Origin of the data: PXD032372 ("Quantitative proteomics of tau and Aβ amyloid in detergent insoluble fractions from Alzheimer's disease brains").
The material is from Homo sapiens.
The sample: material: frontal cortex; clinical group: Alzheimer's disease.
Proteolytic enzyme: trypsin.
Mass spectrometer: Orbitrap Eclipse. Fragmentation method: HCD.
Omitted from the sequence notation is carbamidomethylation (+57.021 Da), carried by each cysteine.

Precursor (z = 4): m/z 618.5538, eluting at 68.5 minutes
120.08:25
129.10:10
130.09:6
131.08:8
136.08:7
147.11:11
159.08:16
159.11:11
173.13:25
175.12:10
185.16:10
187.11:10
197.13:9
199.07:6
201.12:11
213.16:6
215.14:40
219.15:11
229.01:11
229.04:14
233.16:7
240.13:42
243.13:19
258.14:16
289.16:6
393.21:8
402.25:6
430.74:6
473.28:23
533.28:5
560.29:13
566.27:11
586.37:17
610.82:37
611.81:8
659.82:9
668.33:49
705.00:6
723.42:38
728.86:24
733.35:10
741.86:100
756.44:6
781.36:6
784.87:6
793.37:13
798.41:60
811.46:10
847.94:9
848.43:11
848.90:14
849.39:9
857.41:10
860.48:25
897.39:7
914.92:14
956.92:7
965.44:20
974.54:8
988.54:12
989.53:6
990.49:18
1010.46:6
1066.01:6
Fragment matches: 147.11 is y1; 811.46 is y7; 974.54 is y8; 728.86 is y12^2; 793.37 is y13^2; 857.41 is y14^2; 914.92 is y15^2; 965.44 is y16^2; 243.13 is b2; 129.10 is y1-H2O; 130.09 is y1-NH3; 611.81 is y10-H2O^2; 784.87 is y13-NH3^2; 848.90 is y14-NH3^2; 956.92 is y16-NH3^2; 215.14 is a2; 136.08 is immonium Y
Ranked matches: {"ELVSLTDQESEEHYHLTEALK": 0.90}
Modified residues: none | Elemental formula: C107H167N27O40 | Calculated mass: 2470.1864 Da | Share of listed intensity explained: 23% | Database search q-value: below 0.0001 | From protein: Rho guanine nucleotide exchange factor TIAM2 (TIAM2, Q8IVF5) | Precursor neutral mass: 2470.186 Da
Probable second peptide in the scan: ASVLFDTMQHHLALNR/3 at m/z 618.32, with 159.08 is b2; 175.12 is y1; 258.14 is b3; 289.16 is y2; 473.28 is y4; 723.42 is y6; 860.48 is y7; 988.54 is y8